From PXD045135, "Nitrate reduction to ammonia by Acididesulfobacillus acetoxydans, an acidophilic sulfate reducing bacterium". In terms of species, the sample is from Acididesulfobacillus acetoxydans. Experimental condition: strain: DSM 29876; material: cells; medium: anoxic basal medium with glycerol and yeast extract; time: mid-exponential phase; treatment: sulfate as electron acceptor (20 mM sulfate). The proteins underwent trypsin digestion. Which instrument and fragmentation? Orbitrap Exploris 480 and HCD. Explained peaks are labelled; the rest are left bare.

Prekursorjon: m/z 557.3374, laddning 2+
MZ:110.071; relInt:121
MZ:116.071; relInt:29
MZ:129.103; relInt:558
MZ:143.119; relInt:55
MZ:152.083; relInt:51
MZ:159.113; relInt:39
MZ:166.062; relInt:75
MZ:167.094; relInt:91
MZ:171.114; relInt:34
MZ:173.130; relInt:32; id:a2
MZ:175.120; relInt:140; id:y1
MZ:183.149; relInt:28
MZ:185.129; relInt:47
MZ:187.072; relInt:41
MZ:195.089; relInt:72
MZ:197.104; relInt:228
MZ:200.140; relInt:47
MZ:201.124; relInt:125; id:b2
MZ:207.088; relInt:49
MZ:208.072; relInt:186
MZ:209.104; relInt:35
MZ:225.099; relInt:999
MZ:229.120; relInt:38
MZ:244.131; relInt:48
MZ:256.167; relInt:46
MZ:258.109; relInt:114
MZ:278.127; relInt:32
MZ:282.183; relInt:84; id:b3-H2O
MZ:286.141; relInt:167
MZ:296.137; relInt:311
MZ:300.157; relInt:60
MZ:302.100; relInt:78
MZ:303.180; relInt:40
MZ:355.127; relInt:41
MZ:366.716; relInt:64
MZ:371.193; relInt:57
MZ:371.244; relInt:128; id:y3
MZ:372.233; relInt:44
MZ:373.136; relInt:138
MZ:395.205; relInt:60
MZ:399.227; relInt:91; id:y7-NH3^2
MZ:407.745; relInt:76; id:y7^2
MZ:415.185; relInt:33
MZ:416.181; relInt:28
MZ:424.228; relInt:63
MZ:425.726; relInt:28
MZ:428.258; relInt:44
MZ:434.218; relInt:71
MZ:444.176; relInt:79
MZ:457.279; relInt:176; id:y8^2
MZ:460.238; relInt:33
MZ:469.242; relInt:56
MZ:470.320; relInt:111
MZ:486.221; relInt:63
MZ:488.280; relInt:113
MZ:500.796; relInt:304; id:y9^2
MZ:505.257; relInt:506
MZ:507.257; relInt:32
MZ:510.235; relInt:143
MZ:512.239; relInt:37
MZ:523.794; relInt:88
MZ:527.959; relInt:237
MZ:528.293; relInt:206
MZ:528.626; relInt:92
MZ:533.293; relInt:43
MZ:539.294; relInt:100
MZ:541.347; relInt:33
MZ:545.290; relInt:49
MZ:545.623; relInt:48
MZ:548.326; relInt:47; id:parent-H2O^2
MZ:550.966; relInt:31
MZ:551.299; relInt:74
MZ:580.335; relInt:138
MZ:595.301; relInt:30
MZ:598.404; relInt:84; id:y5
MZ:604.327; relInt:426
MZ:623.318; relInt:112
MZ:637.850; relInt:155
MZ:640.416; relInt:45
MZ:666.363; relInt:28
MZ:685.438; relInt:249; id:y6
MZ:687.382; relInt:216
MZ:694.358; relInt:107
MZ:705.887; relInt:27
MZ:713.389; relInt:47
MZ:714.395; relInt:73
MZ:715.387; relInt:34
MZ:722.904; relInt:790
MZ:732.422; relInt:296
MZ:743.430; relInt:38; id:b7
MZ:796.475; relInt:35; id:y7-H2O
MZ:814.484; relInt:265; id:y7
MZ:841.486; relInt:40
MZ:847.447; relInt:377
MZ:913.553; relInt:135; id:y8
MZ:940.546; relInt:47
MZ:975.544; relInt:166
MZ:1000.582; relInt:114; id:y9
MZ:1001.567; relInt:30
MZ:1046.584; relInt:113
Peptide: ISVESKVPVR 99%
Chemical formula: C49H88N14O15
Precursor mass error: +4.4 ppm
Backbone bonds with an ion: 7 of 9
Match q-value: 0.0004
Source protein: Malate dehydrogenase (Oxaloacetate-decarboxylating) (DEACI_2825, A0A8S0XCG2)
Likely also present: SHAVDLAKDKVAMQR, charge 3, m/z 556.97; its peaks: b2 225.099, b3 296.137, y2 303.180, b4 395.205, y3 434.218, y4 505.257, b5 510.235, y5 604.327, b6 623.318, b7 694.358, y6 732.422, y7 847.447, y8 975.544, y9 1046.584